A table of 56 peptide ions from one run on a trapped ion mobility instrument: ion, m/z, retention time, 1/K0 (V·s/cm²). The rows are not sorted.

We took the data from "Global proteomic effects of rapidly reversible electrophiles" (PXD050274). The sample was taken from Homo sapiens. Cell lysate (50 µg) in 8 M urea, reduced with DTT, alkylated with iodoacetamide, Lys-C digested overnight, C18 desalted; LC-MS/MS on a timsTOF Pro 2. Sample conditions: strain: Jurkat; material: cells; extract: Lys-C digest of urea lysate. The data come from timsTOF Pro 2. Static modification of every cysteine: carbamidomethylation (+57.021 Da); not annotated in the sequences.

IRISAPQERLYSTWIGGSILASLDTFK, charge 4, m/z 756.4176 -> 1/K0 0.998, RT 48.9 min
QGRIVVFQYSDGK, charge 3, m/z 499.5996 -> 1/K0 0.730, RT 27.7 min
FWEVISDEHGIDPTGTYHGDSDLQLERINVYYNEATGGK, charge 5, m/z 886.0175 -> 1/K0 1.044, RT 40.8 min
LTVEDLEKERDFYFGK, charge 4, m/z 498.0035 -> 1/K0 0.805, RT 37.3 min
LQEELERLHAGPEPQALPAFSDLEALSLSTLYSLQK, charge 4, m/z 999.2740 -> 1/K0 1.127, RT 53.2 min
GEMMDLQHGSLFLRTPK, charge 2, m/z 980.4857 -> 1/K0 1.135, RT 33.4 min
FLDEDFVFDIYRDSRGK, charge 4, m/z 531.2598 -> 1/K0 0.761, RT 42.0 min
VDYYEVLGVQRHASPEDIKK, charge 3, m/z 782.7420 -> 1/K0 0.949, RT 28.6 min
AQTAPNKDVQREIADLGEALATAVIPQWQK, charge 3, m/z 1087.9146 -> 1/K0 1.072, RT 50.9 min
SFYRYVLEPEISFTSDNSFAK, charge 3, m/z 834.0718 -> 1/K0 1.035, RT 41.4 min
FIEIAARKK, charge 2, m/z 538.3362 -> 1/K0 0.890, RT 19.2 min
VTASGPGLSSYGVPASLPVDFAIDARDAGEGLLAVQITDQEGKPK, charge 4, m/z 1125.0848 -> 1/K0 1.265, RT 50.0 min
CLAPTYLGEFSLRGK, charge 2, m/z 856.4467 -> 1/K0 1.123, RT 35.9 min
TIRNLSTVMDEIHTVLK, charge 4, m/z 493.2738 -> 1/K0 0.780, RT 40.7 min
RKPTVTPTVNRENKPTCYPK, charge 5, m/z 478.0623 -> 1/K0 0.814, RT 16.2 min
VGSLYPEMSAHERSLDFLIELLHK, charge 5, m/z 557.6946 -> 1/K0 0.835, RT 45.5 min
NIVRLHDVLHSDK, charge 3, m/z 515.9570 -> 1/K0 0.805, RT 23.1 min
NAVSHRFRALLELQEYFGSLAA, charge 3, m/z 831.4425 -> 1/K0 0.957, RT 45.8 min
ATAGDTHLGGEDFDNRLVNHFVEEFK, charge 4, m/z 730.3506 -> 1/K0 0.935, RT 38.8 min
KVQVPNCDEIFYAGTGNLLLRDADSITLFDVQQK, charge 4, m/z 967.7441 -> 1/K0 1.116, RT 47.3 min
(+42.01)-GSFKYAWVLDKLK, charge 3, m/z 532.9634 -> 1/K0 0.800, RT 40.8 min
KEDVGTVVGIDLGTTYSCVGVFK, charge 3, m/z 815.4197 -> 1/K0 1.027, RT 40.9 min
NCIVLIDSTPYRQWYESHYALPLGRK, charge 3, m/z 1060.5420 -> 1/K0 1.175, RT 38.8 min
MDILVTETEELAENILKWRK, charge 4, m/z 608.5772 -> 1/K0 0.823, RT 52.7 min
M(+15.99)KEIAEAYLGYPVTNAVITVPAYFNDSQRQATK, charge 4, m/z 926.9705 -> 1/K0 1.120, RT 41.5 min
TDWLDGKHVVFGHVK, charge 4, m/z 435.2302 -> 1/K0 0.750, RT 29.2 min
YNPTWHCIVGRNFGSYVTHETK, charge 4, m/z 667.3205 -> 1/K0 0.893, RT 30.4 min
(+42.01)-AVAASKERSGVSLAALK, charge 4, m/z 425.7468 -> 1/K0 0.724, RT 26.2 min
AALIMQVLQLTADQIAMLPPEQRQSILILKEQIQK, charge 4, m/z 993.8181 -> 1/K0 1.158, RT 56.1 min
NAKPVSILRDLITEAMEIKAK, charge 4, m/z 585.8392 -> 1/K0 0.832, RT 46.7 min
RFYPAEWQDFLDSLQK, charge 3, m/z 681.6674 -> 1/K0 0.816, RT 45.6 min
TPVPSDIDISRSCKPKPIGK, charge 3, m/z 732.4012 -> 1/K0 0.947, RT 23.7 min
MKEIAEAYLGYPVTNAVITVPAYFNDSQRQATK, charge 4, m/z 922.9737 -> 1/K0 1.122, RT 42.3 min
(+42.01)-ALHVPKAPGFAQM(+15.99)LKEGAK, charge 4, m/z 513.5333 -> 1/K0 0.839, RT 30.1 min
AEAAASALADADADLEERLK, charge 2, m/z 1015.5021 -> 1/K0 1.271, RT 36.8 min
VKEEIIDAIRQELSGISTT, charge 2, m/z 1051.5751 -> 1/K0 1.173, RT 45.8 min
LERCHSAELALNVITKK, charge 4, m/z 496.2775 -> 1/K0 0.795, RT 26.4 min
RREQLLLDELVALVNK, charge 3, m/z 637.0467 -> 1/K0 0.837, RT 45.6 min
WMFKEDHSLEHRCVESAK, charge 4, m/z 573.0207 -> 1/K0 0.850, RT 22.8 min
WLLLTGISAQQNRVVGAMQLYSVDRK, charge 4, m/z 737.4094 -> 1/K0 0.971, RT 42.9 min
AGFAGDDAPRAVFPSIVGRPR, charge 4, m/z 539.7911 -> 1/K0 0.865, RT 32.9 min
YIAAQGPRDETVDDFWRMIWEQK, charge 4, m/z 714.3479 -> 1/K0 0.931, RT 46.2 min
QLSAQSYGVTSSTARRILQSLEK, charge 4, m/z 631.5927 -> 1/K0 0.878, RT 38.3 min
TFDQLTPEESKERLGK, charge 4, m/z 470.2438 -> 1/K0 0.719, RT 24.0 min
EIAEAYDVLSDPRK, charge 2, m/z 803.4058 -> 1/K0 1.058, RT 31.8 min
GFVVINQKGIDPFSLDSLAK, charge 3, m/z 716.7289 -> 1/K0 0.879, RT 42.9 min
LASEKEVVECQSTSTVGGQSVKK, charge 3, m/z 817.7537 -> 1/K0 1.020, RT 20.0 min
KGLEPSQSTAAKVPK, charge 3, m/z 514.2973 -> 1/K0 0.827, RT 17.5 min
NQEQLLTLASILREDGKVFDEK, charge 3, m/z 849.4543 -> 1/K0 1.045, RT 44.2 min
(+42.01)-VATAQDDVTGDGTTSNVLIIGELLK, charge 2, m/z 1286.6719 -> 1/K0 1.266, RT 54.2 min
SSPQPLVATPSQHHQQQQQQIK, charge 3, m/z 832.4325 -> 1/K0 0.946, RT 19.1 min
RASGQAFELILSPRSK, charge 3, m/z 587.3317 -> 1/K0 0.884, RT 30.0 min
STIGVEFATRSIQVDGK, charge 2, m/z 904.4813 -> 1/K0 1.154, RT 32.0 min
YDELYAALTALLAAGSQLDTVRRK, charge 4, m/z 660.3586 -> 1/K0 0.889, RT 54.9 min
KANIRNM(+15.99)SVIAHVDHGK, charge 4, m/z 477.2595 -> 1/K0 0.777, RT 15.4 min
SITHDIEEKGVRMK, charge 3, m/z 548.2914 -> 1/K0 0.827, RT 21.2 min